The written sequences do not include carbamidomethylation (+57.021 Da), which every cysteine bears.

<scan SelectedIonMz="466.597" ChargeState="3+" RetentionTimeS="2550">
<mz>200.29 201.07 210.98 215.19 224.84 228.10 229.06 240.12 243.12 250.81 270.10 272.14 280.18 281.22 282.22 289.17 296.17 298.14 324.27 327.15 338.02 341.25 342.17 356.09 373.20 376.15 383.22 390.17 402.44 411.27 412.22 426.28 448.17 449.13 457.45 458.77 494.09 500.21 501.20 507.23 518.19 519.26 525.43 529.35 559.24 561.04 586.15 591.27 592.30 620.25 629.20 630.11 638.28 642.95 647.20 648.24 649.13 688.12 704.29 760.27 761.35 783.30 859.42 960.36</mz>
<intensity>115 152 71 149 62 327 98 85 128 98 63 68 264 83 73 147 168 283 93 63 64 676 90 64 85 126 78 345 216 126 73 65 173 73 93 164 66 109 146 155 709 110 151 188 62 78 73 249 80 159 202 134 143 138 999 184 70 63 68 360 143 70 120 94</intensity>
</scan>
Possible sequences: {"NLIPTVIEQTNR": 0.99}
Mods: none
Theoretical neutral mass: 1396.7674 Da
Explained intensity: 53%
Bond coverage: 9 of 11
Species: Bacillus subtilis
Matched peaks:
b2-17	210.98
b2	228.10
y2-17	272.14
y2	289.17
y5^2 or b3-17	324.27
b3	341.25
y3-17	373.20
b7^2	376.15
y3	390.17
y4-18	500.21
y4-17	501.20
y4	518.19
y4 isotope	519.26
y9^2	529.35
y5-18	629.20
b6	638.28
y5	647.20
y5 isotope	648.24
y6	760.27
y6 isotope	761.35
y7	859.42
y8	960.36

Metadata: Taxonomy: Bacillus subtilis subsp. subtilis NCIB 3610 = ATCC 6051 = DSM 10. Recorded for this sample: strain: NCIB 3610; material: pellicle biofilm cells; time: 32 h. Proteins were digested with trypsin. Spectra were acquired by HCD fragmentation. Low-resolution MS/MS; allow 0.5 m/z on fragment masses.